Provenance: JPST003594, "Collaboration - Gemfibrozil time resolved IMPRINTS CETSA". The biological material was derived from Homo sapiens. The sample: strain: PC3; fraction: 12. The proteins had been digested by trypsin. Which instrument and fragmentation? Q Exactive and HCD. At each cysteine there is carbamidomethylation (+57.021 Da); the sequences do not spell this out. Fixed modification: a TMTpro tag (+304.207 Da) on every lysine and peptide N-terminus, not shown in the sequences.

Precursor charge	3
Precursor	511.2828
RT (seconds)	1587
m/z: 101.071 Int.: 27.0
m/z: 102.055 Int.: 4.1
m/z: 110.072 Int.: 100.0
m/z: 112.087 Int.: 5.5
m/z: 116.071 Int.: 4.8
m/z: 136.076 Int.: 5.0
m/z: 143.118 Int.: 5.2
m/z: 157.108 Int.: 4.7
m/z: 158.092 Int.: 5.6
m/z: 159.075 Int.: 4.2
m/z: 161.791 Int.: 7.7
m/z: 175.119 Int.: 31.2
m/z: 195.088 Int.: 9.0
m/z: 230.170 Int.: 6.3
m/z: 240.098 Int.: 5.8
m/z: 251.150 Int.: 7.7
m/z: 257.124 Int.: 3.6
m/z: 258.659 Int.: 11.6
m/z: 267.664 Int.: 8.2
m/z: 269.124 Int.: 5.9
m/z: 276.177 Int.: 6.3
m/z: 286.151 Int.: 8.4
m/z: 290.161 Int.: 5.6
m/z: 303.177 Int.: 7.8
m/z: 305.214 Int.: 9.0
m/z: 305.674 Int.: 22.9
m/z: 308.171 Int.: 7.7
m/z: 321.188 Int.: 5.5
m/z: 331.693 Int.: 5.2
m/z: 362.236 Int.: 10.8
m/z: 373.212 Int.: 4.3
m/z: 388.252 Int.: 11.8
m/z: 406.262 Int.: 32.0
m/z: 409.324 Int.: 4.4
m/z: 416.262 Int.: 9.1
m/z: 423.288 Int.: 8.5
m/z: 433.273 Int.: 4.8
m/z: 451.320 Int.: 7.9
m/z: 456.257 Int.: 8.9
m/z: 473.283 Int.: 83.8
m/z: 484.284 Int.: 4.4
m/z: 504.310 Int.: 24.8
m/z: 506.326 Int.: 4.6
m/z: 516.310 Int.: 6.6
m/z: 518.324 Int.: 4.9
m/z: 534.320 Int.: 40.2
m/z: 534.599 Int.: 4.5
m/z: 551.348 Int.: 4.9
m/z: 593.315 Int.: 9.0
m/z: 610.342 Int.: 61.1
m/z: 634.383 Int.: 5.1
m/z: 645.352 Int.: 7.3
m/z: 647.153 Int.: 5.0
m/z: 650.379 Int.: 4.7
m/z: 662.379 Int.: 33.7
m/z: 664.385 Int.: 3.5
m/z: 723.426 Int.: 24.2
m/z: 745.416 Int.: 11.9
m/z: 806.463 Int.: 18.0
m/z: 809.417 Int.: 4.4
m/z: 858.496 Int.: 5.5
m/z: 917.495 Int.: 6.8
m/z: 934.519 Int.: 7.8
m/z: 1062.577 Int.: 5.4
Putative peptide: TQQM(+15.99)LHGLQR
Certainty: 0.99
Lower-ranked matches: none
Modified residues: oxidation on M4; Formula: C58[13C]7H111N19[15N]2O19S; Theoretical neutral mass: 1530.8261 Da; Precursor mass error: +0.3 ppm; Intensity explained: 75%; Backbone bonds with an ion: 9 of 9; Protein match: Double-strand-break repair protein rad21 homolog (RAD21, O60216); Observed mass: 1530.827 Da
Labelled peaks: H immonium (110.072); y4 (473.283); y5 (610.342); b2 (534.320); b3 (662.379); b1 (406.262); y1 (175.119); Q immonium (101.071); y6 (723.426); y5++ (305.674); y7-CH4SO (806.463); b4-CH4SO (745.416); y3 (416.262); tag ion (305.214); HG internal (195.088); y5-NH3 (593.315); y4-NH3 (456.257); y2-NH3 (286.151); y2 (303.177); y8-CH4SO (934.519); LHG internal (308.171); LH internal (251.150); b3-NH3 (645.352); b2-H2O (516.310); y1-NH3 (158.092); b5-CH4SO (858.496); R-NH3 immonium (112.087); y9-CH4SO (1062.577); a3 (634.383); y1-H2O (157.108); a2 (506.326); b4 (809.417); QQ internal (257.124)